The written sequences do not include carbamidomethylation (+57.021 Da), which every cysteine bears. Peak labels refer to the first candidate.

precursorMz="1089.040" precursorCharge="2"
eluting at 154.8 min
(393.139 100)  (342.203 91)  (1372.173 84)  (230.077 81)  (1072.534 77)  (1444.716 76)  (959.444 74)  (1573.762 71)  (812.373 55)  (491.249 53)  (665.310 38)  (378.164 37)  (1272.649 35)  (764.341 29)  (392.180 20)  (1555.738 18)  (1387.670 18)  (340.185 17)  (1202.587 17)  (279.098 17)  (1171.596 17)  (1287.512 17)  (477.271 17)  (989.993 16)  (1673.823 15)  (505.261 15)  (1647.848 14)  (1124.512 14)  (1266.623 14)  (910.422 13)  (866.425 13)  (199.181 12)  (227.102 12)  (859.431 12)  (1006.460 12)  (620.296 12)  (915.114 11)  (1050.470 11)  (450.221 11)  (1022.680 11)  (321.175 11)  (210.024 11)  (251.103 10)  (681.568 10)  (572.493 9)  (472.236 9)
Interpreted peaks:
321.175 y3
450.221 y4
665.310 y6
812.373 y7
959.444 y8
1072.534 y9
1171.596 y10
1272.649 y11
1387.670 y12
1444.716 y13
1573.762 y14
342.203 b3
505.261 b4
1006.460 b9
1555.738 y14-H2O
199.181 a2
477.271 a4
251.103 internal DY-CO
279.098 internal DY
378.164 internal DYV
392.180 internal LDY
491.249 internal LDYV
Peptide candidates:
* ILDYVEGDTVLFFNTESSK: 0.99
Mods: none | Chemical formula: C99H149N21O34 | Calculated mass: 2176.0576 Da | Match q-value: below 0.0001 | Protein match: ATP synthase mitochondrial F1 complex assembly factor 2 (CELE_Y116A8C.27, Q9U2U3) | Position in protein: 114-132 | Precursor neutral mass: 2176.065 Da | Residues the ladder does not order: I1-D3, N14-T15, S17-K19

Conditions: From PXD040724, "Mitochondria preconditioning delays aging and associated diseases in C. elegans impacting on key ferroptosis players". The sample was taken from Caenorhabditis elegans. The sample: material: whole worms; extract: tryptic digest of worm lysate. Enzyme used for proteolysis: trypsin. The mass spectrometer used for acquisition was Q Exactive.